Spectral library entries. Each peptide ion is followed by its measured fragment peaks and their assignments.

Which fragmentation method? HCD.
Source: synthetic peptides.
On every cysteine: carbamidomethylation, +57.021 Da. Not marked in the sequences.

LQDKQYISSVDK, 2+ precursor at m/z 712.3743
129.1011: 18% y1-H2O
147.1121: 31% y1
186.1229: 23%
199.6658: 8%
242.1484: 36% b2
262.1383: 18% y2
285.1922: 8%
288.1830: 8%
344.0440: 9%
347.2280: 14%
357.1748: 24% b3
361.2083: 11% y3
367.5659: 10%
448.2364: 15% y4
470.8431: 8%
485.2722: 16% b4
528.3102: 16%
534.2950: 13% y9++
535.2707: 35% y5
536.7650: 9%
581.8911: 10%
591.8011: 34% y10++
613.3334: 18% b5
617.6931: 9%
640.3453: 8%
646.8270: 16% y11-H2O++
647.3203: 13% y11-NH3++
648.3578: 11% y6
650.3494: 10%
655.8331: 28% y11++
662.3060: 9%
668.0740: 9%
680.8143: 10%
683.8217: 12%
694.3438: 14%
694.8555: 44%
702.8400: 52%
703.3544: 100%
703.8570: 100% parent-NH3++
704.3465: 48%
708.3301: 9%
717.8152: 14%
769.6403: 9%
811.4156: 13% y7
889.4755: 20% b7
900.4109: 9%
921.4680: 10% y8-H2O
922.4439: 10% y8-NH3
939.4667: 37% y8
940.4834: 19%
1067.5767: 21% y9
1077.4501: 10%
1138.4938: 22%
1145.5778: 10% b10-NH3
1149.5214: 10%
1162.6169: 12% b10
1163.5752: 9%
1175.5829: 8%
1182.6052: 55% y10
1237.5669: 15%
1277.6300: 25% b11
1310.4965: 9%
1397.7343: 11%
1416.9392: 10%
Probability: 99%

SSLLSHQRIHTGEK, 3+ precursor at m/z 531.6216
129.1024: 6% y1-H2O
147.0767: 5% a2
147.1131: 3% y1
155.0813: 2%
159.1127: 2%
175.0714: 4% b2
175.1191: 5%
216.1337: 2%
269.1244: 3%
270.1447: 8% b3-H2O
288.1554: 5% b3
291.1089: 2%
326.1459: 7%
345.2245: 3%
369.1876: 3%
379.1729: 4%
397.1829: 17%
413.7158: 3%
435.9053: 2% y11+++
442.2261: 3%
445.2137: 19%
445.7149: 100%
465.2205: 4%
473.6005: 13% y12+++
473.7240: 7%
474.2256: 67%
484.7669: 2% y8++
490.2435: 3%
499.2478: 7%
502.6119: 4% y13+++
502.7358: 5%
502.9456: 7% y13+++ 13C
512.2090: 3%
513.7261: 3%
519.6167: 2%
522.2411: 32%
525.2065: 2%
525.2467: 3%
525.5762: 4%
525.6183: 20% parent-H2O+++
549.2817: 9%
550.2843: 11%
553.2971: 5% y9++
588.3102: 2%
596.8127: 23% y10++
600.3109: 2%
601.3141: 3%
653.3546: 28% y11++
664.3085: 20%
665.3053: 25%
665.8436: 4%
701.3904: 2% y12-NH3++
709.8970: 22% y12++
723.8757: 8% b13++
724.2892: 3%
732.8809: 2%
735.3470: 4%
736.3478: 12%
753.4127: 4% y13++
792.3663: 4%
793.3703: 12%
845.4124: 3%
887.3778: 2%
890.4163: 3%
Probability: 99%

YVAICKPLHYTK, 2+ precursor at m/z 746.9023
129.1015: 4% y1-H2O
136.0751: 2% immonium Y
147.1121: 6% y1
235.1444: 9% a2
248.1597: 5% y2
260.1960: 7%
263.1380: 6% b2
289.1324: 2% int(CK)
334.1762: 13% b3
337.5456: 3%
411.2238: 6% y3
419.2623: 3% a4
447.2617: 4% b4
474.3294: 3%
503.2827: 2%
548.2837: 2% y4
551.7440: 2%
560.7499: 3%
567.8019: 10%
580.3162: 5% y9++
607.2914: 2% b5
608.2925: 5%
615.8362: 30% y10++
617.2920: 6%
623.3273: 2% b10++
625.3168: 3%
625.8256: 7%
659.8416: 2%
665.3622: 4% y11++
673.8481: 9% b11++
682.8589: 4%
689.8412: 18%
692.8506: 4%
693.8409: 3%
714.8889: 100%
718.3411: 8%
718.8556: 3%
724.3615: 2%
724.8655: 4%
725.3681: 5%
728.8959: 2%
729.3771: 5%
735.3769: 3% b6
737.3394: 2%
737.8966: 33% parent-H2O++
738.8511: 12%
741.1622: 2%
741.6411: 3%
752.6964: 3%
753.1782: 2%
758.4146: 12% y6
886.5128: 6% y7
1011.1974: 3%
1019.4497: 3%
1046.5413: 16% y8
1082.5795: 4% b9
1159.6320: 4% y9
1160.6544: 2%
1230.6603: 8% y10
1233.5782: 6%
1245.6376: 3% b10
1346.6732: 7% b11
1347.6580: 3%
1364.6514: 2%
Probability: 99%

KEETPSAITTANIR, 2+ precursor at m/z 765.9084
129.1024: 27%
147.3719: 4%
147.3983: 6%
147.4046: 7%
147.4114: 7%
147.4261: 10%
147.4326: 9%
147.4395: 8%
147.4465: 5%
156.0766: 6%
175.1187: 5% y1
240.1344: 13% b2-H2O
258.1443: 9% b2
360.1396: 7% int(EET)
372.5024: 4%
387.1887: 10% b3
414.2119: 4%
463.5395: 4%
470.2243: 23% b4-H2O
488.2352: 33% b4
504.7739: 5%
522.2966: 5% y10++
528.6931: 4%
560.3535: 4%
563.8148: 4% y11-H2O++
572.8192: 5% y11++
574.3325: 6% y5
602.0407: 5%
650.6627: 4%
670.3498: 5% b13-NH3++
675.3801: 21% y6
707.9838: 4%
710.8231: 4%
724.3666: 6%
733.3882: 17%
735.3907: 6%
737.3920: 6%
737.8967: 12%
743.9017: 14%
747.8914: 4%
748.3947: 7%
756.3770: 13%
756.8272: 6%
756.9066: 49% parent-H2O++
770.1650: 5%
771.9020: 4%
788.4659: 12% y7
811.0184: 5%
856.4411: 9% b8
859.5038: 4% y8
884.8298: 4%
946.5372: 5% y9
1037.0952: 4%
1038.8564: 5%
1043.5847: 100% y10
1060.9871: 4%
1077.0886: 5%
1092.9136: 4%
1129.5774: 4% b11
1144.6377: 19% y11
1149.3065: 4%
1265.9187: 4%
1273.6746: 25% y12
1402.7100: 23% y13
Probability: 99%